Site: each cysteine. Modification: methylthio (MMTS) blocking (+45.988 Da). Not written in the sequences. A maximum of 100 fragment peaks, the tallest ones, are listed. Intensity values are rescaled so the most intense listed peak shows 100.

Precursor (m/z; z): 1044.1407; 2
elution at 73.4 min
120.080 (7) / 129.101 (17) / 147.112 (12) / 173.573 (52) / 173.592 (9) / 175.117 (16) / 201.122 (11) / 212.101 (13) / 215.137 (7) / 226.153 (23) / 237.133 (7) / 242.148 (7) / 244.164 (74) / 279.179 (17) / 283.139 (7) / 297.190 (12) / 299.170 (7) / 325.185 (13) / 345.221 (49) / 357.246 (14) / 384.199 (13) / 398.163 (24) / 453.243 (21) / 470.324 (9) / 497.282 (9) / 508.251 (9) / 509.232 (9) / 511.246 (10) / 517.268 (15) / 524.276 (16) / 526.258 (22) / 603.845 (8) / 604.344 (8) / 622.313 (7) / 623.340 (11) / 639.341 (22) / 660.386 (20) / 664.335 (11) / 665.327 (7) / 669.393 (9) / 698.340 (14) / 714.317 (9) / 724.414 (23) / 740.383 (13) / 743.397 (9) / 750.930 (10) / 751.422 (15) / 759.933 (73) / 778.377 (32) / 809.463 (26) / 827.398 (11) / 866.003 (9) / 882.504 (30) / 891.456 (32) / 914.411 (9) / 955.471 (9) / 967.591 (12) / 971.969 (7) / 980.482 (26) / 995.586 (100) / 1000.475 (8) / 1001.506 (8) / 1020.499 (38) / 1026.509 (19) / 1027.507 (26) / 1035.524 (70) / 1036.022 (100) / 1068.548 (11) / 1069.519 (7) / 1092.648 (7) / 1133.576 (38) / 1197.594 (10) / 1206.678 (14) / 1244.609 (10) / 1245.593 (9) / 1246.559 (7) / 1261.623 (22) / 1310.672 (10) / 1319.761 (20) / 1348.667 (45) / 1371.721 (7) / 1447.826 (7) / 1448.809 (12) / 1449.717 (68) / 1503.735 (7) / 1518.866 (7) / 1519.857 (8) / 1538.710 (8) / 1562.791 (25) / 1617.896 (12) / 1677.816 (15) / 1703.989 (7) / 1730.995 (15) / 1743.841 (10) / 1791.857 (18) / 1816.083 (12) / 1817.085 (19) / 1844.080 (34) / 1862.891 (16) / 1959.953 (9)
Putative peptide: RVTIAQGGVLPNIQAVLLPK
P(correct): 0.99
Modified residues: none | Formula: C95H167N27O25 | Calculated monoisotopic mass: 2086.2626 Da | Error: +2.0 ppm | Neutral mass: 2086.267 Da | Stretches of unproven order: R1-Q6, G7-V9
Labelled peaks:
147.11 → y1
244.16 → y2
357.25 → y3
470.32 → y4
669.39 → b6
882.50 → b9
995.59 → b10
1092.65 → b11
1206.68 → b12
603.85 → b12++
1319.76 → b13
660.39 → b13++
1447.83 → b14
724.41 → b14++
1518.87 → b15
759.93 → b15++
1617.90 → b16
809.46 → b16++
1731.00 → b17
866.00 → b17++
1844.08 → b18
129.10 → y1-H2O
226.15 → y2-H2O
750.93 → b15-H2O++
751.42 → b15-NH3++
967.59 → a10
299.17 → int QAV
325.19 → int LPN
453.24 → int PNIQ
524.28 → int PNIQA
623.34 → int PNIQAV
604.34 → b12++ iso1
1519.86 → b15 iso1

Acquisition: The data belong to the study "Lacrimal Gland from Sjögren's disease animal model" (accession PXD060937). Source organism: Mus musculus. Sample conditions: material: lacrimal gland; strain: NOR/LtJ (NOD-derived); health: Sjögren's disease model (dry eye); time: 38 weeks of age; extract: urea lysate, S-Trap tryptic digest. Proteins were cut into peptides with trypsin. MS/MS on Orbitrap Fusion ETD, fragmentation by HCD.